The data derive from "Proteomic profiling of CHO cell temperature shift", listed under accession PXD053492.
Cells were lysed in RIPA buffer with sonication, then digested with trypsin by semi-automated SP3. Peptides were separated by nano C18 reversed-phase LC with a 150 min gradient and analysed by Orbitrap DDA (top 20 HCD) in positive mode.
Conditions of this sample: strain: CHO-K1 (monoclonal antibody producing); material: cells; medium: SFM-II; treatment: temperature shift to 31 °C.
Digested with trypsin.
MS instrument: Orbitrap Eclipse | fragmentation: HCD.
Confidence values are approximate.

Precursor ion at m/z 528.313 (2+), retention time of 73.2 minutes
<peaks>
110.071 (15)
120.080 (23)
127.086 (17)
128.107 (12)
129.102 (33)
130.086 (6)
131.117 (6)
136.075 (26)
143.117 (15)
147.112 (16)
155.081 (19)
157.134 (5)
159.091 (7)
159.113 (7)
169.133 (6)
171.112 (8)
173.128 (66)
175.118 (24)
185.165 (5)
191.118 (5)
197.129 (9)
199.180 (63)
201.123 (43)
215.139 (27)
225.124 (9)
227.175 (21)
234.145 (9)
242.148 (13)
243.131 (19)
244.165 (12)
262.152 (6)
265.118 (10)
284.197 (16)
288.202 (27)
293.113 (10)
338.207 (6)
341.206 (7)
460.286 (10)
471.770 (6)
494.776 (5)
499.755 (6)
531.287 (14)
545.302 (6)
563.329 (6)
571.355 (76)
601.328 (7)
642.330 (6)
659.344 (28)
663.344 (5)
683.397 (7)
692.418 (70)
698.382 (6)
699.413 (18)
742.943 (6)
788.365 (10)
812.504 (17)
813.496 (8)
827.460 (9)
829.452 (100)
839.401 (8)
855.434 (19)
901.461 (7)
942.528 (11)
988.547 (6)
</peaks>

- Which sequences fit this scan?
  {"LLGLQQDLR": "confident"}

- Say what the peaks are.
  y1 175.12
a2 199.18
b2 227.18
b3 284.20
y2 288.20
y8²⁺ 471.77
y4 531.29
y5 659.34
y7 829.45
y8 942.53

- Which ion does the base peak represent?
  The peak at m/z 829.452 is assigned to y7, which represents the last 7 residues (GLQQDLR), charge 1+.

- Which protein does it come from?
  Large ribosomal subunit protein bL17m (Mrpl17, G3IDE2), residues 150 to 158; it is shared, with other genes numbering 1.